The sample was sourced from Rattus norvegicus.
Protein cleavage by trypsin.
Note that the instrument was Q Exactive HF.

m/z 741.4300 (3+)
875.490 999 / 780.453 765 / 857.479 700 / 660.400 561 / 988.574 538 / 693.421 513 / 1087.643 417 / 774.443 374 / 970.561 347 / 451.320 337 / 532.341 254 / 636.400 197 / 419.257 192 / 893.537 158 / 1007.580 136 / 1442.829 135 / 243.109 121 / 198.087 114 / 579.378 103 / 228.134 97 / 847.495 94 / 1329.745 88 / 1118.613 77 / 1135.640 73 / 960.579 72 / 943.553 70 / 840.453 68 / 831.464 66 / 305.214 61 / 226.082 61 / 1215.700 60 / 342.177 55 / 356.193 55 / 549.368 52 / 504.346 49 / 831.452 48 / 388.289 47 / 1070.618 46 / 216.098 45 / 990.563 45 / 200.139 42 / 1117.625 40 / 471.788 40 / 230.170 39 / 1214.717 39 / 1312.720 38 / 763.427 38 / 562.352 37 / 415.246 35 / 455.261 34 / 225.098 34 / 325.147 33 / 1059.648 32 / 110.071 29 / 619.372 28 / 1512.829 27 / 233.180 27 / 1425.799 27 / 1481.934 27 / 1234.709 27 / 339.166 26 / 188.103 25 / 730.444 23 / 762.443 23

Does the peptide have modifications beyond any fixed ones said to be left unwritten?
Yes, the peptide bears a TMTpro tag on the N-terminus and a TMTpro tag on K15.

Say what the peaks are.
875.490 b5+ | 780.453 y5+ | 857.479 b5-H2O+ | 660.400 b3+ | 988.574 b6+ | 693.421 y4+ | 1087.643 b7+ | 774.443 b4+ | 970.561 b6-H2O+ | 451.320 y1+ | 532.341 b2+ | 636.400 y3+ | 419.257 b1+ | 893.537 y6+ | 1007.580 y7+ | 1442.829 b10+ | 243.109 internal QN | 198.087 internal NT-H2O | 579.378 y2+ | 228.134 internal VQ | 847.495 a5+ | 1329.745 b9+ | 1118.613 y8-NH3+ | 1135.640 y8+ | 960.579 a6+ | 305.214 tag ion | 1215.700 b8+ | 342.177 internal VQN | 356.193 internal IQN | 504.346 a2+ | 1070.618 b7-NH3+ | 216.098 internal NT | 200.139 internal VQ-CO | 1117.625 y8-H2O+ | 1312.720 b9-NH3+ | 763.427 y5-NH3+ | 562.352 y2-NH3+ | 455.261 internal LVQN | 1059.648 a7+ | 619.372 y3-NH3+ | 1512.829 b11-NH3+ | 1425.799 b10-NH3+ | 1234.709 y9+ | 188.103 internal NT-CO | 762.443 y5-H2O+

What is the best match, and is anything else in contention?
[TMTpro]-NIQNTLVQNLSGGQK[TMTpro]
Confidence in the match: 99%
Alternative assignments: n/a

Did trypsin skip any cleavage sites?
None present.

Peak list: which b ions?
b1, b2, b3, b4, b5, b6, b7, b8, b9 and b10.